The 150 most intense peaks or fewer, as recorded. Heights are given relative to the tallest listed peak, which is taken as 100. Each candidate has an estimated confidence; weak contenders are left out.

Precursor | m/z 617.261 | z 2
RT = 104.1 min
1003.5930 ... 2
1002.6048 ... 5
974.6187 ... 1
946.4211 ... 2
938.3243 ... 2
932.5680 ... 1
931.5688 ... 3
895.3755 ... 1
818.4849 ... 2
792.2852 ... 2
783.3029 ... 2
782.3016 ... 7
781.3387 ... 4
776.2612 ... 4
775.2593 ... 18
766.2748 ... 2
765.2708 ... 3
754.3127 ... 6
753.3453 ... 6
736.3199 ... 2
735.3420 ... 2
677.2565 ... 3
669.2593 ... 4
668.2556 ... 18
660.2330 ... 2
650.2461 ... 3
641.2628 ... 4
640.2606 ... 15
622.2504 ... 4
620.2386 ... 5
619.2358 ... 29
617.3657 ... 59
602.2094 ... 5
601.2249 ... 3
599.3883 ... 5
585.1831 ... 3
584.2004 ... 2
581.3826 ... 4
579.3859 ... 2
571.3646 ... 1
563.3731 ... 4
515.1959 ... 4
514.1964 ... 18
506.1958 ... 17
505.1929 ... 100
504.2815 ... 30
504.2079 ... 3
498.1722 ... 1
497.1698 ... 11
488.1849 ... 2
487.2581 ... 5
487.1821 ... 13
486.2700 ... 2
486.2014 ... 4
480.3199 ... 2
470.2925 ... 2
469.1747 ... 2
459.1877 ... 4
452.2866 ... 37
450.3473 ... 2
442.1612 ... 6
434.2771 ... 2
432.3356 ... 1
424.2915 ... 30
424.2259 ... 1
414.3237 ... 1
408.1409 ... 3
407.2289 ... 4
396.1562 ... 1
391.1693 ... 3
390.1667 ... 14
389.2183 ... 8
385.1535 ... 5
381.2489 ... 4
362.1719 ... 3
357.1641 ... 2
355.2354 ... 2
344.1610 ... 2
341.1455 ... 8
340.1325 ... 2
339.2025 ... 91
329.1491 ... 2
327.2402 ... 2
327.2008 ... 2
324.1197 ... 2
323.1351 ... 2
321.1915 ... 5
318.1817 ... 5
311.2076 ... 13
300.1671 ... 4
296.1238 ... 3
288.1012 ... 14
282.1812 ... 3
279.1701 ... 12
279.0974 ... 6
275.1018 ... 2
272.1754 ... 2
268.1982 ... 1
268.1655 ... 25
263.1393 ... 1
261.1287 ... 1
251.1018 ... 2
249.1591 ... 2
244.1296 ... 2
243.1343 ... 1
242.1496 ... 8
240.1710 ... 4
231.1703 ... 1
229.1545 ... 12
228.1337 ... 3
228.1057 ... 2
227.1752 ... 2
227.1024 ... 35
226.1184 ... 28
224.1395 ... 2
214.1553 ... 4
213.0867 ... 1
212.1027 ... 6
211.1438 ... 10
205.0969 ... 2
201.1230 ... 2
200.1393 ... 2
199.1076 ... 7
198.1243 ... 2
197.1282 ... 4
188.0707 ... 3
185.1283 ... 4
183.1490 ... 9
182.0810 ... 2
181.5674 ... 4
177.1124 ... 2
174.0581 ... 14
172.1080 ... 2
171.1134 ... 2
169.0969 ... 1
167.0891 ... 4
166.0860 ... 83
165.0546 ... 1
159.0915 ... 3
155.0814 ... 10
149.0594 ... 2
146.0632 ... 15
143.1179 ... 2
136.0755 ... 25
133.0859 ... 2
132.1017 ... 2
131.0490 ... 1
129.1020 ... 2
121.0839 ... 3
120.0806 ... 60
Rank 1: [Acetyl]-MNPEYDYLF [99%]
Theoretical neutral mass: 1232.5060 Da; Explained intensity: 40%; Backbone bonds with an ion: 8 of 8; Neutral mass: 1232.507 Da
Fragment assignments: y1 = 166.0860, y2 = 279.1701, y7 = 946.4211, b1 = 174.0581, b2 = 288.1012, b3 = 385.1535, b4 = 514.1964, b5 = 677.2565, b6 = 792.2852, y3-H2O = 424.2259, b4-NH3 = 497.1698, b5-NH3 = 660.2330, b6-NH3 = 775.2593, b7-NH3 = 938.3243, a1 = 146.0632, a4 = 486.2014, internal NPE-H2O = 323.1351, internal NPE = 341.1455, internal PEY = 390.1667, internal EYD = 408.1409, internal YDY = 442.1612, internal NPEY = 504.2079, internal PEYD = 505.1929, internal PEYDY = 668.2556, internal PEYDYL = 781.3387, immonium F = 120.0806, immonium Y = 136.0755, immonium F isotope = 121.0839, y1 isotope = 167.0891, internal PEY isotope = 391.1693, b4-NH3 isotope = 498.1722, internal PEYD isotope = 506.1958, b4 isotope = 515.1959, internal PEYDY isotope = 669.2593, b6-NH3 isotope = 776.2612

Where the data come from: The sample comes from Homo sapiens. Protease for the digest: chymotrypsin. The instrument in this experiment was Orbitrap Eclipse; ions were fragmented by HCD.